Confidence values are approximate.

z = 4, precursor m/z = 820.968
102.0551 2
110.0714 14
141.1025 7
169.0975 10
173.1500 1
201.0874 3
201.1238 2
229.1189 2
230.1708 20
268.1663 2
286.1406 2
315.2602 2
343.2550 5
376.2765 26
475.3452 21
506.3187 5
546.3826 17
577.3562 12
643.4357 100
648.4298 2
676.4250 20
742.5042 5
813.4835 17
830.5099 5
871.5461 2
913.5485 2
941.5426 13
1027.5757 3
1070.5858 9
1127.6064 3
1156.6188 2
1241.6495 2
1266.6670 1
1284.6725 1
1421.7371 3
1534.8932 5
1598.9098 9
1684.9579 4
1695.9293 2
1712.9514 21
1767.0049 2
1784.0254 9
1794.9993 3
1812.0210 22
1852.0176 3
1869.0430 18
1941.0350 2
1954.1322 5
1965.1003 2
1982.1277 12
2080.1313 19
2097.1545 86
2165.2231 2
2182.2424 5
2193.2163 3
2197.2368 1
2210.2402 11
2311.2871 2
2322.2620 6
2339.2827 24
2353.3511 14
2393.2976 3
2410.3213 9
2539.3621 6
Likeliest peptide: (tmt)-LYAVHQEGNK(tmt)NVGLDIEAEVPAVK(tmt)
Probability: 0.99
Calculated mass: 3279.8436 Da | Cleavages seen: 23 of 23 | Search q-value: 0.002 | Source protein: T-complex protein 1 subunit theta (CCT8, P50990) | Measured neutral mass: 3279.843 Da
Interpreted peaks:
mz,ion
376.2765,y1
475.3452,y2
546.3826,y3
643.4357,y4
742.5042,y5
871.5461,y6
343.2550,b1
506.3187,b2
577.3562,b3
676.4250,b4
813.4835,b5
941.5426,b6
1070.5858,b7
1127.6064,b8
1241.6495,b9
1598.9098,b10
1712.9514,b11
1812.0210,b12
1869.0430,b13
1982.1277,b14
2097.1545,b15
2210.2402,b16
2339.2827,b17
2410.3213,b18
2539.3621,b19
1695.9293,b11-NH3
1794.9993,b12-NH3
1852.0176,b13-NH3
1965.1003,b14-NH3
2080.1313,b15-NH3
2193.2163,b16-NH3
2322.2620,b17-NH3
2393.2976,b18-NH3
315.2602,a1
648.4298,a4
913.5485,a6
1684.9579,a11
1784.0254,a12
1954.1322,a14
2182.2424,a16
2311.2871,a17
141.1025,int(PA-CO)
169.0975,int(PA)
201.0874,int(EA)
201.1238,int(LD-CO)
229.1189,int(LD)
268.1663,int(VPA)
286.1406,int(GLD)
102.0551,imm. E
110.0714,imm. H
230.1708,tag ion

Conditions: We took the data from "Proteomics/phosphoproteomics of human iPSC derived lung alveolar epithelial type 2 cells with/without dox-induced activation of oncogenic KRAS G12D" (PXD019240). The sample comes from Homo sapiens. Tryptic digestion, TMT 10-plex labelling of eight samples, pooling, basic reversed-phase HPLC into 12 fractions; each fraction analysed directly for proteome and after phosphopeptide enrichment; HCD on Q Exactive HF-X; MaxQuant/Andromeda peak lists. The protein sample was treated with trypsin for digestion. MS used: Q Exactive HF-X. Fragment m/z values are singly charged equivalents where a charge could be assigned, and as recorded otherwise.